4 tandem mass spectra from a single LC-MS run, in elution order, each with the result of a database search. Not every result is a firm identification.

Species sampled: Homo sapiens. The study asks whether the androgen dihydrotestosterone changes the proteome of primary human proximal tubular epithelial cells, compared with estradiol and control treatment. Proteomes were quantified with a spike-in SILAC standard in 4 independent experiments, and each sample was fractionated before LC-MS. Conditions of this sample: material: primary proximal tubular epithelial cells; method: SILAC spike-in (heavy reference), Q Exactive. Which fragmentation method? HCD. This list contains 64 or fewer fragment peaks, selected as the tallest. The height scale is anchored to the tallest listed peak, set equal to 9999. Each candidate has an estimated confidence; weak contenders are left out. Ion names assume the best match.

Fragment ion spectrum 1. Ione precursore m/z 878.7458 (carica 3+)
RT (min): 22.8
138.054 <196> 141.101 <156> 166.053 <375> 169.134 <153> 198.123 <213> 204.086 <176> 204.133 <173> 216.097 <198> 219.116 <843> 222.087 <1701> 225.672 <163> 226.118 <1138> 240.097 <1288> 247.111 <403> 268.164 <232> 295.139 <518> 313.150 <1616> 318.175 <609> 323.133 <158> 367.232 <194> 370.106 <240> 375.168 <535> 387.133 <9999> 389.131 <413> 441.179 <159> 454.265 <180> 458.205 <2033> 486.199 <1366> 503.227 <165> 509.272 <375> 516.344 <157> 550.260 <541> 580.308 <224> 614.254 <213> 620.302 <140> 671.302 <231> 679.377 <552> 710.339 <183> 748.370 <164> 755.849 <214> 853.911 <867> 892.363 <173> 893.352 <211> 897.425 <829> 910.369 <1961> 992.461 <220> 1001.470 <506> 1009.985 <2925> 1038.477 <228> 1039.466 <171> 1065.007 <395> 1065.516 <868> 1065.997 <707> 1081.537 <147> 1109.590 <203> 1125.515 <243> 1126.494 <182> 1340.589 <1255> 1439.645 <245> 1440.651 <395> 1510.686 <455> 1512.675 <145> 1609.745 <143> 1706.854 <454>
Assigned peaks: {"y2": 204.133, "b2-H2O": 240.097, "internal PVA": 268.164, "internal PQS-H2O": 295.139, "internal PQS": 313.150, "y3": 318.175, "internal PVAV": 367.232, "internal PVAVS": 454.265, "internal PQSPV": 509.272, "internal PQSPVA": 580.308, "y14++": 755.849, "y16++": 853.911, "y8-H2O": 892.363, "y8-NH3": 893.352, "y17++": 897.425, "y8": 910.369, "y19-NH3++": 1001.470, "y19++": 1009.985, "y9": 1038.477, "y20-H2O++": 1065.007, "y20-H2O++ 13C": 1065.516, "y12": 1340.589, "y13": 1439.645, "y13 13C": 1440.651, "y14": 1510.686, "y15": 1609.745, "b16-H2O": 1706.854}
Suggested sequence: Q[Deamidated]QMVQPQSPVAVSQSKPGC[Carbamidomethyl]YDNGK
Estimated confidence: tentative
Close rivals: QQMVQ[Deamidated]PQSPVAVSQSKPGC[Carbamidomethyl]YDNGK [speculative]; QQ[Deamidated]MVQPQSPVAVSQSKPGC[Carbamidomethyl]YDNGK [speculative]
These differ only in where the modification sits.

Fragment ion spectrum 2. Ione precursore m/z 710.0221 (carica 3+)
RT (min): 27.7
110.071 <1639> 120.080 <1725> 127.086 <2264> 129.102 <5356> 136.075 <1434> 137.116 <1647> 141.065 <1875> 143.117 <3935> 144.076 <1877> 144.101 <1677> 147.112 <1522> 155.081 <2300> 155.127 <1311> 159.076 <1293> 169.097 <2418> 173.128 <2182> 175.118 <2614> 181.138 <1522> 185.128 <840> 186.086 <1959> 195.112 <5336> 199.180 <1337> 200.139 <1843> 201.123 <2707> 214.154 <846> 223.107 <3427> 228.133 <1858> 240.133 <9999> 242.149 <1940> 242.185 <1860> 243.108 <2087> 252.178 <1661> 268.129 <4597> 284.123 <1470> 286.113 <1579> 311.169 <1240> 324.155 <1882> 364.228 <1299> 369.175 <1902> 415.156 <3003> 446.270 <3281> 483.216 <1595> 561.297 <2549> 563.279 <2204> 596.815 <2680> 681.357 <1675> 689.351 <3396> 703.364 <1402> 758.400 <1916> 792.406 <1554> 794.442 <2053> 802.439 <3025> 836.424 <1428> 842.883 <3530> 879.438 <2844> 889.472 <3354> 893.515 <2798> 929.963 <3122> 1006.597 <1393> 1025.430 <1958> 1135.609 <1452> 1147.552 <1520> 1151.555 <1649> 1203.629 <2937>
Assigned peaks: {"Imm-H": 110.071, "y1": 175.118, "a2": 242.149, "y4": 446.270, "b10-NH3++": 483.216, "y5": 561.297, "y6": 689.351, "y16++": 792.406, "y7": 802.439, "y18++": 879.438, "y8": 889.472, "y19++": 929.963, "y12": 1203.629}
Suggested sequence: [Acetyl]-QVTSSGVSHGGTVSLQDAVTR
Estimated confidence: good
Close rivals: nothing close

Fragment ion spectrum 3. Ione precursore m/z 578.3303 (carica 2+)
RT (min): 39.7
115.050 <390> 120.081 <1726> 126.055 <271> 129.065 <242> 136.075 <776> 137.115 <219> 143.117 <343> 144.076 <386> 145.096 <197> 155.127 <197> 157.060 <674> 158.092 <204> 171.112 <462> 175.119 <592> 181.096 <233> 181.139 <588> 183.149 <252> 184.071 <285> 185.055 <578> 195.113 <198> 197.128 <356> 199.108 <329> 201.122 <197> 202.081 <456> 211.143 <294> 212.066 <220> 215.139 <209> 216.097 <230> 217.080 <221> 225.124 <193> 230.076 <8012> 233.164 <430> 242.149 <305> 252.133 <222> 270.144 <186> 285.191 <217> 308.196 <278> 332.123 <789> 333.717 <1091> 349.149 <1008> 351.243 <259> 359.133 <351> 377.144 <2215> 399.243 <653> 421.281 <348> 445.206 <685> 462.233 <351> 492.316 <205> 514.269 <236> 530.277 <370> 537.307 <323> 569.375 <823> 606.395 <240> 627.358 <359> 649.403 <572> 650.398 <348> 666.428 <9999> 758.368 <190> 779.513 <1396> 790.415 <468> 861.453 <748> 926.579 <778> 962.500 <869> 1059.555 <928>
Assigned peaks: {"Imm-F": 120.081, "y1-NH3": 158.092, "y1": 175.119, "internal LP-CO": 183.149, "internal PP": 195.113, "a2": 202.081, "internal LP": 211.143, "b2-H2O": 212.066, "b2": 230.076, "y5++": 285.191, "internal LPP": 308.196, "y6++": 333.717, "a3": 349.149, "b3-H2O": 359.133, "b3": 377.144, "internal LPPI": 421.281, "internal PPIIA": 492.316, "y5": 569.375, "y6-NH3": 649.403, "y6": 666.428, "y7": 779.513, "y8": 926.579}
Suggested sequence: NN[Deamidated]FLPPIIAR
Estimated confidence: tentative
Close rivals: N[Deamidated]NFLPPIIAR [speculative]
These differ only in where the modification sits.

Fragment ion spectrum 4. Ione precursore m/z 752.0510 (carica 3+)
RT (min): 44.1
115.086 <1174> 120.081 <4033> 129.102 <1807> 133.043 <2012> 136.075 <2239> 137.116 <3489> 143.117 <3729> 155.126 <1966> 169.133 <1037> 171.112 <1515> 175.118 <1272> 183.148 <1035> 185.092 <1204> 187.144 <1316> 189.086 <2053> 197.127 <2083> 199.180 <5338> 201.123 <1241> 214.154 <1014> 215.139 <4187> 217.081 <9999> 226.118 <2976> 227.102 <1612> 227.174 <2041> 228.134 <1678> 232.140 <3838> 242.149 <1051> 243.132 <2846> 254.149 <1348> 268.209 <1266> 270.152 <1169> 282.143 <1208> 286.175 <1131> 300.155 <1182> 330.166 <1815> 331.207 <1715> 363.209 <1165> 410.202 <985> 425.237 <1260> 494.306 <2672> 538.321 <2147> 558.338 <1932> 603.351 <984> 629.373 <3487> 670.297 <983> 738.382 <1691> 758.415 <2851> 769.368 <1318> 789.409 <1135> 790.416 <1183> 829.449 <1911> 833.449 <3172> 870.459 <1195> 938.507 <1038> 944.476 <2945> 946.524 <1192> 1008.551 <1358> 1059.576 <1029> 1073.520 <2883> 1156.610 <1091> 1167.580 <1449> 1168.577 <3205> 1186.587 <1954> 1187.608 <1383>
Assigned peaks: {"y1": 175.118, "a2": 189.086, "b2": 217.081, "y2": 232.140, "internal PSP": 282.143, "b3": 330.166, "y3": 331.207, "internal PSPQ": 410.202, "y5": 558.338, "y6": 629.373, "y7": 758.415, "y8": 829.449, "y9": 944.476, "y10": 1073.520}
Suggested sequence: SEIPSPQSQLLEDAEANLVGR picked at isotope +1
Estimated confidence: good
Close rivals: nothing close